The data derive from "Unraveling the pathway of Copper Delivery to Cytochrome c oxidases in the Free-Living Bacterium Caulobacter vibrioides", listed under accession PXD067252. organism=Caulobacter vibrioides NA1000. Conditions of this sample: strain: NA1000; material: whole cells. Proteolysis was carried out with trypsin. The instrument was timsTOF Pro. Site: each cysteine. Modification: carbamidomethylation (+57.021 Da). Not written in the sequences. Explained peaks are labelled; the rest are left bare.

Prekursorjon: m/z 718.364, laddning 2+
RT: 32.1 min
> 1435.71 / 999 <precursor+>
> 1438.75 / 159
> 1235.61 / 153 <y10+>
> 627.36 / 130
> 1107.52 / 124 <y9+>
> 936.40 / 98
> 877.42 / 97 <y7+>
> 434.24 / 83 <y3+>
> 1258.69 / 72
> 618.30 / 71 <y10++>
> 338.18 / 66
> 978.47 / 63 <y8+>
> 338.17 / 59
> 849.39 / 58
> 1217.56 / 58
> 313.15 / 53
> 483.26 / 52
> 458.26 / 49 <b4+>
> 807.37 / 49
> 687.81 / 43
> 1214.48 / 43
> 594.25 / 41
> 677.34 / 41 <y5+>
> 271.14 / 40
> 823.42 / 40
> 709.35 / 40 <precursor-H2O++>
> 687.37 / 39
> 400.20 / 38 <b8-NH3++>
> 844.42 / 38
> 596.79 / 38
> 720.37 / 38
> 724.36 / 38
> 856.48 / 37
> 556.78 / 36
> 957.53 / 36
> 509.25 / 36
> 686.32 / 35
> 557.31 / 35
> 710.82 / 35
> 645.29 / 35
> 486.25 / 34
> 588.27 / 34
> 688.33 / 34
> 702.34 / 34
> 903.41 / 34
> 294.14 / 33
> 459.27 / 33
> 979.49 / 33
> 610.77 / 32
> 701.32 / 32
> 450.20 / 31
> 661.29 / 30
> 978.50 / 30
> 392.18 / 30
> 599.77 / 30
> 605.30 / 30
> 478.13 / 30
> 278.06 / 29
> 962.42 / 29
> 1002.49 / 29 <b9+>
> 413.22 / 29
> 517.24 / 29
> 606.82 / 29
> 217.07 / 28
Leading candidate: SLKETAEGWTWK
P(correct): 0.99
Other possibilities: n/a
Matched intensity: 44%
Bonds covered: 6 of 11
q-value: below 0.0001
From protein: Hydrolase (CCNA_03417, A0A0H3CEV7)
Species: Caulobacter vibrioides
Precursor neutral mass: 1434.713 Da
Residues the ladder does not order: S1-L2, A6-E7, G8-W9, T10-K12